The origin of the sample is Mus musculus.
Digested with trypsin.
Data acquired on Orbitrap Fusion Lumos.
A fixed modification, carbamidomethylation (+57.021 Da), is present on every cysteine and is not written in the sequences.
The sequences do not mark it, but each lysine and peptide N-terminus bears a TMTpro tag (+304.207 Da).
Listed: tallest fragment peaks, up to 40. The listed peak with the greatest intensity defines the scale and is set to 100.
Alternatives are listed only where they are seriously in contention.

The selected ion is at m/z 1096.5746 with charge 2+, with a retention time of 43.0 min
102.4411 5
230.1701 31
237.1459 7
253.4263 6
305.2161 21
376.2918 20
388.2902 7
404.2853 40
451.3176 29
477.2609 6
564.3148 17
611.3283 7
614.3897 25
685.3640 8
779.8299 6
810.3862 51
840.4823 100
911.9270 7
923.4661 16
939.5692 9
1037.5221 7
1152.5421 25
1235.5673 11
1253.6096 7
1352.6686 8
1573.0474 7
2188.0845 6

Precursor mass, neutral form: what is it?
Mass (neutral) 2191.135 Da, computed as (m/z − 1.00728) × 2.

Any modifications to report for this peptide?
No, nothing to report.

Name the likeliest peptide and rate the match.
* VCMDLNDTVPEYK, confident

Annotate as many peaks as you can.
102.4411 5 n/a
230.1701 31 n/a
237.1459 7 n/a
253.4263 6 n/a
305.2161 21 intact tag
376.2918 20 a1
388.2902 7 n/a
404.2853 40 b1
451.3176 29 y1
477.2609 6 n/a
564.3148 17 b2
611.3283 7 n/a
614.3897 25 y2
685.3640 8 n/a
779.8299 6 n/a
810.3862 51 b4
840.4823 100 y4
911.9270 7 n/a
923.4661 16 b5
939.5692 9 y5
1037.5221 7 b6
1152.5421 25 b7
1235.5673 11 b8-H2O
1253.6096 7 b8
1352.6686 8 b9
1573.0474 7 n/a
2188.0845 6 n/a

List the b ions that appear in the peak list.
b1, b2, b4, b5, b6, b7, b8 and b9.

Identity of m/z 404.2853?
m/z 404.2853 is due to b1, that is, the first residue (V), charge 1+.

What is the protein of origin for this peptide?
Guanine deaminase (Gda, Q9R111), residues 169 to 181; it is shared, with other genes numbering 1.

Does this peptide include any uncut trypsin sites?
There are none.